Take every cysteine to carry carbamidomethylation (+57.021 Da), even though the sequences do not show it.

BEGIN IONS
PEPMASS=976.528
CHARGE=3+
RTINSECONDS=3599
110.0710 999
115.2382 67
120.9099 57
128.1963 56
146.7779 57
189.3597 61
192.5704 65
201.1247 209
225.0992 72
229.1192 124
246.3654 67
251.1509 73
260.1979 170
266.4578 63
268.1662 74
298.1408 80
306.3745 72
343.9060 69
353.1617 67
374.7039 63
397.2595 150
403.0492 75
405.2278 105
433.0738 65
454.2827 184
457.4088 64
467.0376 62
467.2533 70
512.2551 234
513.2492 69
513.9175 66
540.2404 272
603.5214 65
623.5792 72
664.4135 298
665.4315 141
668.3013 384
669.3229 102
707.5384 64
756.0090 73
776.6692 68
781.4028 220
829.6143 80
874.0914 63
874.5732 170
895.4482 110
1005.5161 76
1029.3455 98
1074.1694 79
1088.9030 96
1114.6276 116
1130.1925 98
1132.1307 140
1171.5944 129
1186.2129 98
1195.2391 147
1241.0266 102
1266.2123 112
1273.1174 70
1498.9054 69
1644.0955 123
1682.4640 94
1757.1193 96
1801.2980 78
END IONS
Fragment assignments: 260.20: y2 +IK, 397.26: y3 +H, 454.28: y4 +G, 664.41: y6 +PL, 229.12: b2 +DL, 540.24: b5 +SSH, 668.30: b6 +Q, 298.14: b3-H2O, 669.32: b12-H2O^2, 201.12: a2, 268.17: internal-PLG, 405.23: internal-PLGH, 110.07: Imm-H
Suggested sequence: DLSSHQLNEFLAQTLQ[Deamidated]RAPLPLGHIK
Assignment confidence: 0.25
Close rivals: DLSSHQLN[Deamidated]EFLAQTLQRAPLPLGHIK 0.25; DLSSHQLNEFLAQ[Deamidated]TLQRAPLPLGHIK 0.25; DLSSHQLNEFLAQTLQRAPLPLGHIK via the M+1 peak 0.10
Organism: Homo sapiens | Precursor neutral mass: 2926.562 Da

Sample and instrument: The sample derives from Homo sapiens. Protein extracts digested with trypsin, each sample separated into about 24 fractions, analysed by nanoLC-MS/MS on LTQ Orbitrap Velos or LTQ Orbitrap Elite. Cleaved with trypsin. Fragmentation type: HCD.